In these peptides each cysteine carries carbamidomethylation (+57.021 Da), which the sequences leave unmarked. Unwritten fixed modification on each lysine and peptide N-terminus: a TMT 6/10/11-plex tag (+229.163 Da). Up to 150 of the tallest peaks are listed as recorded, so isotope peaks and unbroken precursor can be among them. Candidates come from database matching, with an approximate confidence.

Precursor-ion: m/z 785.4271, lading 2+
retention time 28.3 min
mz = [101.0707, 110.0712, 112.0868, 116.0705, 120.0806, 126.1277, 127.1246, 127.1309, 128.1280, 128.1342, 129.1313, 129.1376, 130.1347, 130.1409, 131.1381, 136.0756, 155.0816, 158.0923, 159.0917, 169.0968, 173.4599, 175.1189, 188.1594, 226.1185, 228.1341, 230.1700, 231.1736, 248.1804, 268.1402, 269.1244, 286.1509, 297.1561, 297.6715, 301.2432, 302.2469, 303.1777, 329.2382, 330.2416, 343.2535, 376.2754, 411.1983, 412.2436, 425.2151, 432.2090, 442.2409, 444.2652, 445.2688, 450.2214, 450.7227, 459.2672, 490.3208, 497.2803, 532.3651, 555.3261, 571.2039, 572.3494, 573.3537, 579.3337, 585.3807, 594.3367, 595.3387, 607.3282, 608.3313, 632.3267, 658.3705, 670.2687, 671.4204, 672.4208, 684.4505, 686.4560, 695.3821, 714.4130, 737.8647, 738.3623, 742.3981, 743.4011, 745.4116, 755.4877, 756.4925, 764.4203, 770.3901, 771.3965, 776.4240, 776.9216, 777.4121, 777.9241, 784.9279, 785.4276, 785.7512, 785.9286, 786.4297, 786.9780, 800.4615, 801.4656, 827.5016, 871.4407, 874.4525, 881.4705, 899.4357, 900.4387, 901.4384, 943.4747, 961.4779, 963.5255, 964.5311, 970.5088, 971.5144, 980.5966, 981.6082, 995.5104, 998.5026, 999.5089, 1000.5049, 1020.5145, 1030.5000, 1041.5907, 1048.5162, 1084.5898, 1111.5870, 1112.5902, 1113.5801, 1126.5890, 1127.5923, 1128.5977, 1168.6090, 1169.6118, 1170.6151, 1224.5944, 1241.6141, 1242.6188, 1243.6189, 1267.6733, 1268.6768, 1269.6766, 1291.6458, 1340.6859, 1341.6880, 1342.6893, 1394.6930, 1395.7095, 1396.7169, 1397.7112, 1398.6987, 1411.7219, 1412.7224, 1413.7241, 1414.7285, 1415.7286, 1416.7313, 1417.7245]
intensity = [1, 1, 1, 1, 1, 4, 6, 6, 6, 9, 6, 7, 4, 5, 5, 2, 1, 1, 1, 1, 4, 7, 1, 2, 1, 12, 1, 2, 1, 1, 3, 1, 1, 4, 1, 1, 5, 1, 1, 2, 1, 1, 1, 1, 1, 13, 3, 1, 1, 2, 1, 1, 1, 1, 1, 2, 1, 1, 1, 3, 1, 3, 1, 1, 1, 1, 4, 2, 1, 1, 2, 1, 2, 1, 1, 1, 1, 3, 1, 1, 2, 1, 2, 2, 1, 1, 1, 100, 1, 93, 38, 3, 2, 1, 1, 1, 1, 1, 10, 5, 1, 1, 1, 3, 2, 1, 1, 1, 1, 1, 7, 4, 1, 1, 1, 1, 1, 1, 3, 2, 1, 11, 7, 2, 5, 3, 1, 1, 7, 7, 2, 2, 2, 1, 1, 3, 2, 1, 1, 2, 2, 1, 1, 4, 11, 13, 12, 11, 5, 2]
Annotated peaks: 101.0707 -> Imm-Q; 112.0868 -> Imm-R-NH3; 126.1277 -> tag reporter; 127.1246 -> tag reporter; 127.1309 -> tag reporter; 128.1280 -> tag reporter; 128.1342 -> tag reporter; 129.1313 -> tag reporter; 129.1376 -> tag reporter; 130.1347 -> tag reporter; 130.1409 -> tag reporter; 131.1381 -> tag reporter; 136.0756 -> Imm-Y; 158.0923 -> y1-NH3; 175.1189 -> y1; 228.1341 -> int(VQ); 230.1700 -> intact tag; 231.1736 -> intact tag M+1; 286.1509 -> y2-NH3; 301.2432 -> a1; 302.2469 -> a1 M+1; 303.1777 -> y2; 329.2382 -> b1; 330.2416 -> b1 M+1; 442.2409 -> y4-NH3; 444.2652 -> b2; 445.2688 -> b2 M+1; 459.2672 -> y4; 555.3261 -> y5-NH3; 571.2039 -> int(DYYE); 572.3494 -> y5; 573.3537 -> y5 M+1; 579.3337 -> a3; 607.3282 -> b3; 608.3313 -> b3 M+1; 671.4204 -> y6; 672.4208 -> y6 M+1; 742.3981 -> a4; 743.4011 -> a4 M+1; 770.3901 -> b4; 771.3965 -> b4 M+1; 776.4240 -> parent-H2O^2+; 776.9216 -> parent-H2O^2+ M+1; 785.4276 -> parent^2+; 785.9286 -> parent^2+ M+1; 786.4297 -> parent^2+ M+2; 800.4615 -> y7; 801.4656 -> y7 M+1; 871.4407 -> a5; 899.4357 -> b5; 900.4387 -> b5 M+1; 901.4384 -> b5 M+2; 963.5255 -> y8; 964.5311 -> y8 M+1; 970.5088 -> a6; 971.5144 -> a6 M+1; 998.5026 -> b6; 999.5089 -> b6 M+1; 1000.5049 -> b6 M+2; 1111.5870 -> b7; 1112.5902 -> b7 M+1; 1126.5890 -> y9; 1127.5923 -> y9 M+1; 1128.5977 -> y9 M+2; 1168.6090 -> b8; 1169.6118 -> b8 M+1; 1170.6151 -> b8 M+2; 1224.5944 -> y10-NH3; 1241.6141 -> y10; 1242.6188 -> y10 M+1; 1243.6189 -> y10 M+2; 1267.6733 -> b9; 1268.6768 -> b9 M+1; 1269.6766 -> b9 M+2
Possible identities: {"VDYYEVLGVQR": 0.99}
Modified residues: only the fixed ones | Elemental formula: C69[13C]4H113N16[15N]O21 | Error: -0.3 ppm | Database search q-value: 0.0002 | From protein: DnaJ homolog subfamily B member 6 (DNAJB6, O75190) | Taxon: Homo sapiens | Residues the ladder does not order: none

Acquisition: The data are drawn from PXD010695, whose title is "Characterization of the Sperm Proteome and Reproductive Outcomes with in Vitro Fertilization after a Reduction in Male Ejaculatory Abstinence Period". This sample is of Homo sapiens origin. Sample conditions: material: sperm from semen; clinical group: normal. Protein cleavage by trypsin. The instrument was Orbitrap Fusion, and the fragmentation method was HCD.